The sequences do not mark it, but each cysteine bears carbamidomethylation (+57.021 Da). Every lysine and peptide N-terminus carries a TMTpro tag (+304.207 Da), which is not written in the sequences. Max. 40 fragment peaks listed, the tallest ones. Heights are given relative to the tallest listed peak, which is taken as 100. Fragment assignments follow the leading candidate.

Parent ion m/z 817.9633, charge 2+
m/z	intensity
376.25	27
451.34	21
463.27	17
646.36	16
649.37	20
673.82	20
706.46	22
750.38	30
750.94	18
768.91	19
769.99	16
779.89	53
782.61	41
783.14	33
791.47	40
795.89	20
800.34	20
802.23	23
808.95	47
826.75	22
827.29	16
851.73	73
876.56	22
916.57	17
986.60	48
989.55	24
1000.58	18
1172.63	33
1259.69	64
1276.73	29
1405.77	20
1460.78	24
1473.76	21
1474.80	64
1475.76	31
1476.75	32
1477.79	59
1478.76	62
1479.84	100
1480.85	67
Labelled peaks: [(646.36, "y6"), (986.60, "y10"), (1172.63, "y11 +W"), (1259.69, "y12 +S"), (376.25, "b1 +A"), (463.27, "b2 +S"), (649.37, "b3 +W"), (706.46, "b4 +G"), (876.56, "b6 +LG"), (989.55, "b7 +L"), (1276.73, "b10 +GTE"), (1460.78, "b12 +LA"), (791.47, "a5"), (808.95, "parent-H2O 2+")]
Best hit: ASWGLGLGTELAR [firm]
PTMs: only the fixed ones | Formula: C67[13C]7H120N18[15N]2O21 | Precursor mass error: +0.5 ppm | Cleavages seen: 8 of 12 | Taxon: Streptomyces formicae | Measured neutral mass: 1633.912 Da | Order taken from the database: L5-G6, G8-E10, L11-A12

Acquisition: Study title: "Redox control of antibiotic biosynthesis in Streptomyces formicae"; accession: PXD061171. Species sampled: Streptomyces formicae. The sample: material: whole-cell biomass; medium: SFM agar; time: 5 days growth. Proteins were proteolysed with trypsin. Recorded with CID fragmentation (instrument: Orbitrap Eclipse). MS2 resolution: low (0.5 m/z tolerance).